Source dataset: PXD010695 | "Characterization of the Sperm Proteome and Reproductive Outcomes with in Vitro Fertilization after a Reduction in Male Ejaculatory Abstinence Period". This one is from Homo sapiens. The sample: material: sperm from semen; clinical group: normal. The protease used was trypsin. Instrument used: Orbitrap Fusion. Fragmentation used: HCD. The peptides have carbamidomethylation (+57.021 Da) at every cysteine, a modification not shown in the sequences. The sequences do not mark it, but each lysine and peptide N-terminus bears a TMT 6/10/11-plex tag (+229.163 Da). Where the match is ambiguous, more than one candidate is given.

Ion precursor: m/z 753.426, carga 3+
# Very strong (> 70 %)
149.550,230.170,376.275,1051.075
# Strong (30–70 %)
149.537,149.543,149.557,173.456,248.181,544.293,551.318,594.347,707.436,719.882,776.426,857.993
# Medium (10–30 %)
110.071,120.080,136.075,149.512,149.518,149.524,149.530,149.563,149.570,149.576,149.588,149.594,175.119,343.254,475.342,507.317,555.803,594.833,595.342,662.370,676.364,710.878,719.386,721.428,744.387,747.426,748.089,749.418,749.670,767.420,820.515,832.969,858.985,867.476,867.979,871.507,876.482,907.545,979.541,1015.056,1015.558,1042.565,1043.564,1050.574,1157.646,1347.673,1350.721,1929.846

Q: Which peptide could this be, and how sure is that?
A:
  AQDKAESYSLISMK (confident)

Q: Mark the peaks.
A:
376.275,y1 +K
507.317,y2 +M
594.347,y3 +S
707.436,y4 +I
820.515,y5 +L
907.545,y6 +S
1157.646,y8 +SY
857.993,y11++ +KAE
979.541,y13++ +QD
544.293,b3 +AQD
551.318,b6++ +KAE
594.833,b7++ +S
676.364,b8++ +Y
719.882,b9++ +S
776.426,b10++ +L
832.969,b11++ +I
876.482,b12++ +S
710.878,b9-H2O++
767.420,b10-H2O++
867.476,b12-H2O++
747.426,precursor-H2O+++
136.075,Y immonium
230.170,intact tag
867.979,b12-H2O++ 13C

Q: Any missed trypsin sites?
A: 1, located after K4.

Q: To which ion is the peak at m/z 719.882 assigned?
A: m/z 719.882 is identified as b9++, representing the first 9 residues (AQDKAESYS), charge 2+.

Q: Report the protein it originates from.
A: A-kinase anchor protein 3 (AKAP3, O75969), residues 397 to 410.